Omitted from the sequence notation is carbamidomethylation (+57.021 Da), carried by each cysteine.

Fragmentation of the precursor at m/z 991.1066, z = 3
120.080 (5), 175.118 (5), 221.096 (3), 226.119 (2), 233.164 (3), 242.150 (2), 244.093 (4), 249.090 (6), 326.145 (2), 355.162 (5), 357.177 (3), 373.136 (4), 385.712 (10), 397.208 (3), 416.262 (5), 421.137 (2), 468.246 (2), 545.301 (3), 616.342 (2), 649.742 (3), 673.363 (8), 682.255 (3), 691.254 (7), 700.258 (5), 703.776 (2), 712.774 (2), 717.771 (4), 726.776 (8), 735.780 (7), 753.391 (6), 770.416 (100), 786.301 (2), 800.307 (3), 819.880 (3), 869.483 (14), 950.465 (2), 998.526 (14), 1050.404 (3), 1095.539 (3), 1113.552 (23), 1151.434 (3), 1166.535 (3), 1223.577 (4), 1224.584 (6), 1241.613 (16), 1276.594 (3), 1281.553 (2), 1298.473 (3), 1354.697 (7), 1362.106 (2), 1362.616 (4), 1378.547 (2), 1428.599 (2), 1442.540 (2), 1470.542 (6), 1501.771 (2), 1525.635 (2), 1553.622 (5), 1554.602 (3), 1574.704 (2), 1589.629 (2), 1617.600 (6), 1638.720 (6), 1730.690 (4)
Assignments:
y1+ +R	175.118
y3+ +LQ	416.262
y4+ +E	545.301
y5+ +A	616.342
y6+ +G	673.363
y7+ +P	770.416
y7++	385.712
y8+ +V	869.483
y9+ +E	998.526
y10+ +D	1113.552
y11+ +Q	1241.613
y12+ +L	1354.697
y13+ +F	1501.771
y24++	1362.106
b2+ +M(+15.99)T	249.090
b4+ +GD	421.137
b11+	1298.473
b11++	649.742
b12++ +T	700.258
b13+ +A	1470.542
b13++	735.780
b14+ +F	1617.600
b15+ +L	1730.690
y7-NH3+	753.391
y10-H2O+	1095.539
y11-NH3+	1224.584
b12-H2O++	691.254
b13-H2O++	726.776
b14-CH4SO+	1553.622
b14-H2O++	800.307
a2+	221.096
a14+	1589.629
internal-PGA	226.119
internal-LQ	242.150
internal-QD	244.093
internal-PGAE	355.162
internal-LQD	357.177
internal-QDE	373.136
internal-PGAEL	468.246
F immonium	120.080
y24++ isotope	1362.616
Interpretation: M(+15.99)TGDSCDTREETAFLQDEVPGAELQR
Confidence: almost certain
Other candidates: none in contention
Modifications: oxidation on M1
Molecular formula: C120H191N35O49S2
Monoisotopic mass: 2970.2971 Da
Precursor mass error: +0.3 ppm
Matched intensity: 84%
Bond coverage: 16 of 25
Protein: SAG-related sequence SRS44 (SRS44, S8EZL1)
Residues: 885-910
Observed mass: 2970.298 Da
Order taken from the database: M1-T2, G3-D4, S5-E11, L24-Q25

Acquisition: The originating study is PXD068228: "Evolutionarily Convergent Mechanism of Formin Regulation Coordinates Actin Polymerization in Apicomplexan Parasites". Taxonomy: Toxoplasma gondii ME49. Recorded for this sample: strain: ME49; extract: in-gel tryptic digest. Digestion of the proteins employed trypsin. Instrument = Orbitrap Eclipse.